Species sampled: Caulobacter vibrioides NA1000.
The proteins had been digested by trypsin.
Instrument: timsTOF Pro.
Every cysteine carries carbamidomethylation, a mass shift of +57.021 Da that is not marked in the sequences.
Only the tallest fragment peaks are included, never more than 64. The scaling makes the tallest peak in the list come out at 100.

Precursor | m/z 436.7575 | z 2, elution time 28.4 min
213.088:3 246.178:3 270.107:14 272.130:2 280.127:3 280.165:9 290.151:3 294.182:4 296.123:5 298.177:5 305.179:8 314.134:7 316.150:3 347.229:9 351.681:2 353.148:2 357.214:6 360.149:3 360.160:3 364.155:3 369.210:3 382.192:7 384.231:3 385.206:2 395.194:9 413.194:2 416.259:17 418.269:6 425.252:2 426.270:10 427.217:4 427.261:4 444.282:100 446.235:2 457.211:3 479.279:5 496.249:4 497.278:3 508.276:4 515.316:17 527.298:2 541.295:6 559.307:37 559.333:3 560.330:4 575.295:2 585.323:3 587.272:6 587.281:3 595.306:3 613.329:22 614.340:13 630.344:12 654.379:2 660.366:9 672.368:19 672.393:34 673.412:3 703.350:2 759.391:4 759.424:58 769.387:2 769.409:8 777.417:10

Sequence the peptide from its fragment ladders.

For precursor m/z 436.7575 and charge 2+: neutral mass 871.500 Da.

Here is the y series, read from the C-terminus and starting from water plus a proton (19.018):
y2 246.178: +227.160 = a gap that could be K + V
y3 347.229: +101.051 = T
y4 444.282: +97.053 = P
y5 559.307: +115.025 = D
y6 672.393: +113.086 = L/I
y7 759.424: +87.031 = S
Last y -> MH+ (whole peptide): 113.08 = L/I

From these steps alone: LSLDPT[gap 227.160]. Read L as L or I.

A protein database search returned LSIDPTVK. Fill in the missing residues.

The gap of 227.160 is VK, calculated 227.163.
The whole peptide comes to 871.501 Da, against 871.500 measured.

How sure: 99%
Peaks accounted for:
246.178: y2
347.229: y3
444.282: y4
559.307: y5
672.393: y6
759.424: y7
426.270: y4-18
541.295: y5-18
654.379: y6-18
508.276: b5-18
213.088: int DP
280.165: int PTV-18
296.123: int DPT-18
298.177: int PTV
314.134: int DPT
316.150: int SID
427.217: int IDPT